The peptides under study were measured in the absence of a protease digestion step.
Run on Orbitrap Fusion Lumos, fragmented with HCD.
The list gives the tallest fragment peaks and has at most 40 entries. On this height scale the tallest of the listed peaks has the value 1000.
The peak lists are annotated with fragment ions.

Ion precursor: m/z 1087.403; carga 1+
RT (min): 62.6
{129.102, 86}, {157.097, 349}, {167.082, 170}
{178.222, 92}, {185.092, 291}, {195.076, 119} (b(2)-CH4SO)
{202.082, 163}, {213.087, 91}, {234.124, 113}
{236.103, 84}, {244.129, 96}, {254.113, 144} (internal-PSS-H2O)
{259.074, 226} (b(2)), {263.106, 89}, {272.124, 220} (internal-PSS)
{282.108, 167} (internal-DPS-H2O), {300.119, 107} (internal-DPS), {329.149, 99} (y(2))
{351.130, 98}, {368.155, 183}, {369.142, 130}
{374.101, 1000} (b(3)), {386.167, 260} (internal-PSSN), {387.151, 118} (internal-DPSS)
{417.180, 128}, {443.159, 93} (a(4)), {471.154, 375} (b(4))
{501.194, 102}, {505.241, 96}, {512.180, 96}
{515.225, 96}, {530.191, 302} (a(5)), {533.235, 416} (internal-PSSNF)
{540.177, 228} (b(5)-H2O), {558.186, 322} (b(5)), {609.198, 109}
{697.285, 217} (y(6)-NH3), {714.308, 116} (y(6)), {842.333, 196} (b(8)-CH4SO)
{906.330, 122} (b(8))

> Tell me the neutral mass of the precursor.
1086.396 Da. Working: subtract the proton mass 1.00728 from the m/z, then multiply by 1.

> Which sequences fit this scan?
[Gln->pyro-Glu]-QM[Oxidation]DPSSNFY
ID confidence: confident
Lower-ranked matches: -

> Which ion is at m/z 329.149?
The m/z 329.149 peak is y(2), meaning the last 2 residues (FY), charge 1+.

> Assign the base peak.
Identity of m/z 374.101: b(3) - the first 3 residues (QMD), charge 1+.